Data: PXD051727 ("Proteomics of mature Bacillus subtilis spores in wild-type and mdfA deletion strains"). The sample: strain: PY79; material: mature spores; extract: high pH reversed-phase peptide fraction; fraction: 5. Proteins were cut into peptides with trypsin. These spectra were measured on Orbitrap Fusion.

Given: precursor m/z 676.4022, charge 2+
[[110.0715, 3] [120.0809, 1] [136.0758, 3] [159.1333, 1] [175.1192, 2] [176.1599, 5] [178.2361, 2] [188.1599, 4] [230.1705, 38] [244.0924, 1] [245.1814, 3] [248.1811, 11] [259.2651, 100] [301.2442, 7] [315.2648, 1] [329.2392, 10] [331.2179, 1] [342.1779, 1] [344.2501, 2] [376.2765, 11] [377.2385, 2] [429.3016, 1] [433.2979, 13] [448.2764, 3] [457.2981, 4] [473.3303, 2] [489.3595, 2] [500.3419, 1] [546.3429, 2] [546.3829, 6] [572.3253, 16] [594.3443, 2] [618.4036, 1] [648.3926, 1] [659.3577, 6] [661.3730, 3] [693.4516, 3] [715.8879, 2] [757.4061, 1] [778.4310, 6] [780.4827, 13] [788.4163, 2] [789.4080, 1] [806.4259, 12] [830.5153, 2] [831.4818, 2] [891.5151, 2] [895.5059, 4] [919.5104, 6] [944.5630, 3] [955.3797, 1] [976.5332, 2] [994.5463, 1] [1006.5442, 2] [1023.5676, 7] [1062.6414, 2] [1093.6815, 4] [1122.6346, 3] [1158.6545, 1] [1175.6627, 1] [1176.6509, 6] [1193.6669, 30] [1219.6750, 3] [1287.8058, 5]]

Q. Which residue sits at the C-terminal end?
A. Lysine, written K.

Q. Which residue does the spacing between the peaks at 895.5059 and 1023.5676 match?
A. Measured gap 128.0617 versus residue mass 128.0586: a match to glutamine (Q).

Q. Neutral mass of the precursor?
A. Applying (m/z − 1.00728) × 2 yields 1350.790 Da.

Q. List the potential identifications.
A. [+229.1629]-VQDSFIGK[+229.1629] (very high, 99%)

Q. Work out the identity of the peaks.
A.
376.2765,y1
433.2979,y2
546.3829,y3
693.4516,y4
780.4827,y5
895.5059,y6
1023.5676,y7
329.2392,b1
457.2981,b2
572.3253,b3
659.3577,b4
806.4259,b5
919.5104,b6
976.5332,b7
1006.5442,y7-NH3
788.4163,b5-H2O
301.2442,a1
429.3016,a2
778.4310,a5
891.5151,a6
120.0809,imm(F)
230.1705,tag ion

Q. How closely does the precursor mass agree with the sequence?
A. The error is -1.1 ppm relative to the theoretical m/z of 676.4029.

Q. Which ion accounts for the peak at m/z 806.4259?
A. The peak at m/z 806.4259 comes from b5, that is, the first 5 residues (VQDSF), charge 1+.

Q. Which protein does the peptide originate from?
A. NAD kinase 1 (ppnKA, O31612), residues 257 to 264.

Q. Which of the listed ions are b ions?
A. b1, b2, b3, b4, b5, b6 and b7.